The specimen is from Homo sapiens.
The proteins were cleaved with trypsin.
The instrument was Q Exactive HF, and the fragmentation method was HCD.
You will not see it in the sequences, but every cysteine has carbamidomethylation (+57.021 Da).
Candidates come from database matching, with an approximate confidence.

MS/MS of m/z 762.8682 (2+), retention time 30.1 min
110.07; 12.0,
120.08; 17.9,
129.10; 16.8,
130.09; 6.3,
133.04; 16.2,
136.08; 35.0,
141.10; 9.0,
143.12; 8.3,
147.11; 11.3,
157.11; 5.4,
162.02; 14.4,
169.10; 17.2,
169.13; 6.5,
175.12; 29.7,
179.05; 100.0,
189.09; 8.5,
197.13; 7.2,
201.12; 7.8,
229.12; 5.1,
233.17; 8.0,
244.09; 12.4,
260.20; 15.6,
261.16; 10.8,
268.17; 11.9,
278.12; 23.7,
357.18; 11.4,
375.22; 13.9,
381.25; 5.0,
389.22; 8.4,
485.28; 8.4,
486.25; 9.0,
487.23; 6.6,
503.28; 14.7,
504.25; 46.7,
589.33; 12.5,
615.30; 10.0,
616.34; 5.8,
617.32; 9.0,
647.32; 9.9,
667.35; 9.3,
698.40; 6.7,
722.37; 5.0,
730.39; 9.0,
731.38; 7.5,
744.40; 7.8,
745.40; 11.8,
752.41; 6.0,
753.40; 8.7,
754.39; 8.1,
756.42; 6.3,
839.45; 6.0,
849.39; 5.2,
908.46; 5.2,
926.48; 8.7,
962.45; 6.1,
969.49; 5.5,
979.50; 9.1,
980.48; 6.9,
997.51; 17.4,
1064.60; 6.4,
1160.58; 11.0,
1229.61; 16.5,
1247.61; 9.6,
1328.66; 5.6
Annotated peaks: {"110.07": "immonium H", "120.08": "immonium F", "133.04": "immonium C(cam)", "136.08": "immonium Y", "141.10": "a2", "169.10": "b2", "169.13": "int PV-CO", "179.05": "y1", "197.13": "int PV", "261.16": "int IF", "268.17": "b3", "278.12": "y2", "381.25": "b4", "615.30": "b12-H2O++", "752.41": "b7", "839.45": "b8", "908.46": "b9-H2O", "926.48": "b9", "979.50": "b10-H2O", "997.51": "b10", "1160.58": "b11", "1229.61": "b12-H2O", "1247.61": "b12", "1328.66": "b13-H2O"}
Rank 1: APVIFSHSSAYSVC (confidence 99%)
Mods: only the fixed ones
Chemical formula: C68H101N17O21S
Calculated mass: 1523.7079 Da
Measured neutral mass: 1523.722 Da